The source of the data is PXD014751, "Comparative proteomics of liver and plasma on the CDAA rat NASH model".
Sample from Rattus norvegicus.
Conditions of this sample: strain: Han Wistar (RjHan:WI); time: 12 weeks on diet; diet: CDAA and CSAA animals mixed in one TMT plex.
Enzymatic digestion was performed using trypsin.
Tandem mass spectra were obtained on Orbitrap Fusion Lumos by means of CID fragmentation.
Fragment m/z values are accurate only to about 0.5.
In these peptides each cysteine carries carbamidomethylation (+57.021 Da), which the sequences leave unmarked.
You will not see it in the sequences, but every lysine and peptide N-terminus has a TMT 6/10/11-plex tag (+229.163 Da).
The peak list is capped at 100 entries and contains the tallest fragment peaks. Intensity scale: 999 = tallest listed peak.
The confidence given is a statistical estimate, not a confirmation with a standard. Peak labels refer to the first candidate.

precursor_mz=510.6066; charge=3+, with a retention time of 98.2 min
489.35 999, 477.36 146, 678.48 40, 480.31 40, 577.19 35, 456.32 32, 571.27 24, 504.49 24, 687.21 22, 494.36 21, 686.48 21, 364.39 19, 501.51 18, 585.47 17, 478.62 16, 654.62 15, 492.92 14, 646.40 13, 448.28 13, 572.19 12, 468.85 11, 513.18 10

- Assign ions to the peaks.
  571.27 [y4+], 477.36 [y7++], 577.19 [b3+], 480.31 [b6++], 678.48 [b9++], 456.32 [y3-H2O+], 572.19 [y4+ isotope]

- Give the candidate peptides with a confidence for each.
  {"AM(+15.99)EPERPLWR": "secure, 99%"}

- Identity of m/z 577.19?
  Identity of m/z 577.19: b3+ - the first 3 residues (AME), charge 1+.

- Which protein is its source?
  Acyl-coenzyme A thioesterase 2, mitochondrial (Acot2, O55171), residues 124 to 133.

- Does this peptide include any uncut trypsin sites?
  The peptide contains none.